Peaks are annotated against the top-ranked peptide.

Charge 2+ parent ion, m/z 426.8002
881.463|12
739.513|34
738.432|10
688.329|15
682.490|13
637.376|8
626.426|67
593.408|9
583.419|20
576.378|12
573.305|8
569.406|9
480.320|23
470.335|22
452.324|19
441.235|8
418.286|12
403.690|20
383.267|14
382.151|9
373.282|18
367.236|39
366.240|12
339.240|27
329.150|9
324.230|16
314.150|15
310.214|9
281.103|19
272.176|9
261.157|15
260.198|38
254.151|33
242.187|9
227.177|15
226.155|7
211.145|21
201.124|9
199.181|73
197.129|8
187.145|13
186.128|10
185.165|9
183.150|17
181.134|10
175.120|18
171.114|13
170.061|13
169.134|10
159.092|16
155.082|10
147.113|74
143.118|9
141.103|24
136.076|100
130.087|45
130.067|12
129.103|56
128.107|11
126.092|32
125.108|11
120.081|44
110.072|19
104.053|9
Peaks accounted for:
147.113: y1+ +K
260.198: y2+ +L
373.282: y3+ +I
470.335: y4+ +P
583.419: y5+ +L
682.490: y6+ +V
171.114: b1+ +[+42.0106]-K
383.267: b3+ +VL
480.320: b4+ +P
593.408: b5+ +I
129.103: y1-H2O+
130.087: y1-NH3+
452.324: y4-H2O+
366.240: b3-NH3+
576.378: b5-NH3+
143.118: a1+
242.187: a2+
418.286: precursor-NH3++
310.214: int. VLP
324.230: int. LPI
Sequence: [+42.0106]-KVLPILK (0.90)
Mods: acetylation on the N-terminus
Elemental formula: C42H77N9O9
Calculated mass: 851.5844 Da

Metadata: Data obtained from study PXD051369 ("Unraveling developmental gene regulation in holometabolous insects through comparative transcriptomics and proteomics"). Biological source: Bombyx mori. The sample was digested using trypsin. The fragmentation method was HCD, and the measurements were made on Orbitrap Exploris 480.